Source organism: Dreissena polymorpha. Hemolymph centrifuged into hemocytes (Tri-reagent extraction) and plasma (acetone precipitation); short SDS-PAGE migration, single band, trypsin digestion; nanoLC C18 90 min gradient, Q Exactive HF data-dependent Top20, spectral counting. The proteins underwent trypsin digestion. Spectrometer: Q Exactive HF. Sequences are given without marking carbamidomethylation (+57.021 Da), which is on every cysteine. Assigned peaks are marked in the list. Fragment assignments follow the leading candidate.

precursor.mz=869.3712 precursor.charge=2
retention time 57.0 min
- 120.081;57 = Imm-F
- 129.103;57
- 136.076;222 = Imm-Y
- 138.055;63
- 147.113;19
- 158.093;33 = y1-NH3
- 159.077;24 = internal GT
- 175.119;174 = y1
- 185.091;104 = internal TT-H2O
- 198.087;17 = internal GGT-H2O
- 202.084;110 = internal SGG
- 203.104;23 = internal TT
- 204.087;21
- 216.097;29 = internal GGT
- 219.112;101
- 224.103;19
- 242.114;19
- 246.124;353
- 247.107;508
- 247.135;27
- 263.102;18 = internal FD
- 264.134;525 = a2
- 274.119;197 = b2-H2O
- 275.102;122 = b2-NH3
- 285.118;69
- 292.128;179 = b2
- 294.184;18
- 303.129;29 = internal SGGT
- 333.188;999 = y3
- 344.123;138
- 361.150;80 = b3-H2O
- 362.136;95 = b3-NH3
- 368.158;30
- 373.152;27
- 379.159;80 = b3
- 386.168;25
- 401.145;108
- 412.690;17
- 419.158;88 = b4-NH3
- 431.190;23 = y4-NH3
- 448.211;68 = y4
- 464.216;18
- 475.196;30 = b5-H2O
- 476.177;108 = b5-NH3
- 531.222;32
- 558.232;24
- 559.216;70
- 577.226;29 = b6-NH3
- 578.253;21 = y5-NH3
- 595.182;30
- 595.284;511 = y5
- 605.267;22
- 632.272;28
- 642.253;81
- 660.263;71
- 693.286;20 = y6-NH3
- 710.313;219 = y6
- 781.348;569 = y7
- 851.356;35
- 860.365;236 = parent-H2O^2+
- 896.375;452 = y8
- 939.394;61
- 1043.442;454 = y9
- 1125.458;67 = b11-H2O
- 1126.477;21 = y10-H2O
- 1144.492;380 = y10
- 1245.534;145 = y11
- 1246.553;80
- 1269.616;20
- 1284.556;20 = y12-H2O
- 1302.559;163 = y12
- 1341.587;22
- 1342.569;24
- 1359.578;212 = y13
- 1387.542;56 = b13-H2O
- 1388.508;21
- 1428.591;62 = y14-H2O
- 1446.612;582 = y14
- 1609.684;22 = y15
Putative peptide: QYSGGTTFDADFDGTR
Confidence: 99%
Next best: none in contention
Modifications: none
Calculated mass: 1736.7278 Da
Precursor error: +0.0 ppm
Matched intensity: 77%
Backbone bonds with an ion: 14 of 15
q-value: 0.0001
Protein: Uncharacterized protein (DPMN_031324, A0A9D4RH80)